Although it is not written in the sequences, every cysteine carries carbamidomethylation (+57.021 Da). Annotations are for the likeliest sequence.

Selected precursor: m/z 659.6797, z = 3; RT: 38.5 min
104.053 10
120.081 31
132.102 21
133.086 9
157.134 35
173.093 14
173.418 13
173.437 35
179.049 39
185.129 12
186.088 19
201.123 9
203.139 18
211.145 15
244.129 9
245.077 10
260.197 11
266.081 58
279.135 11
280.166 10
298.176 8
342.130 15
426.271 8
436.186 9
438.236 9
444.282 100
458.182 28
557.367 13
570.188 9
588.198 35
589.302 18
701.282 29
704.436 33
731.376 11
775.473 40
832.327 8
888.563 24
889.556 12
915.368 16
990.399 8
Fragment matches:
y2 +LK 260.197
y4 +PS 444.282
y5 +I 557.367
y6 +F 704.436
y7 +A 775.473
y8 +L 888.563
b2 +AN 186.088
b10 990.399
y4-H2O 426.271
int. IPS-H2O 280.166
int. IPS 298.176
F immonium 120.081
Sequence: ANASSESVDEVLAFIPSLK (0.90)
Modifications: none; Elemental formula: C87H141N21O31; Monoisotopic mass: 1976.0102 Da; Matched intensity: 37%; Cleavages seen: 8 of 18; Observed mass: 1976.017 Da; Cleavage: one end was not made by the enzyme; Residues the ladder does not order: A1-N2, A3-E10, P16-S17, L18-K19

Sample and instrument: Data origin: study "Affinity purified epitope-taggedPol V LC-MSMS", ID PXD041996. The sample was obtained from Arabidopsis thaliana. The peptides come from proteins digested with trypsin. Fragmentation by HCD; spectra measured on Q Exactive.